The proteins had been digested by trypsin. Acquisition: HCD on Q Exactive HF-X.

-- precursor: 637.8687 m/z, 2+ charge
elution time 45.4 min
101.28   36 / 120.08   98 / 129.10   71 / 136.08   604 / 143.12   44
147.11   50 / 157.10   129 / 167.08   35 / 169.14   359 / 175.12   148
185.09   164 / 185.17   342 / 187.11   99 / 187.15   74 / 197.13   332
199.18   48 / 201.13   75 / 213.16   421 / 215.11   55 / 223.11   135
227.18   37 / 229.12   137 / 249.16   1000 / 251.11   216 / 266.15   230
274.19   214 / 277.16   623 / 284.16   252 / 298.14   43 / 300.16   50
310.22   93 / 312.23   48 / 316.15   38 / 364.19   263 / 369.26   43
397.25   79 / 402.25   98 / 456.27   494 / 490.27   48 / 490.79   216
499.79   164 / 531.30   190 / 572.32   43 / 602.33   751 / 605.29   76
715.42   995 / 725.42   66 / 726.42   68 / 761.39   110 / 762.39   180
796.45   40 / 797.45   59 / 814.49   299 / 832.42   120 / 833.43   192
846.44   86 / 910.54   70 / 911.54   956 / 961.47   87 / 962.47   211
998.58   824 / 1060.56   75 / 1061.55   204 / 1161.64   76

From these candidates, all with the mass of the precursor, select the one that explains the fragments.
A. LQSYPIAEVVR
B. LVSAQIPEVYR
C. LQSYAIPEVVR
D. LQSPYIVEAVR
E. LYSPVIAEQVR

E - LYSPVIAEQVR.

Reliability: 99%
Peak identities:
* 136.08 = Imm-Y
* 157.10 = SP-CO internal
* 167.08 = SP-H2O internal
* 169.14 = PV-CO internal
* 175.12 = y1
* 185.09 = SP internal
* 197.13 = PV internal
* 223.11 = YS-CO internal
* 249.16 = a2
* 251.11 = YS internal
* 266.15 = SPV-H2O internal
* 274.19 = y2
* 277.16 = b2
* 284.16 = SPV internal
* 310.22 = PVI internal
* 364.19 = b3
* 397.25 = SPVI internal
* 402.25 = y3
* 456.27 = y8^2+
* 490.79 = y9-H2O^2+
* 499.79 = y9^2+
* 531.30 = y4
* 572.32 = y10-H2O^2+
* 602.33 = y5
* 715.42 = y6
* 814.49 = y7
* 911.54 = y8
* 998.58 = y9
* 1161.64 = y10
Likely interfering peptide: VLVEAGVSEDVR (2+, m/z 636.85): b2 213.16, b3 312.23, y5 605.29, y7 761.39, y8 832.42, y9 961.47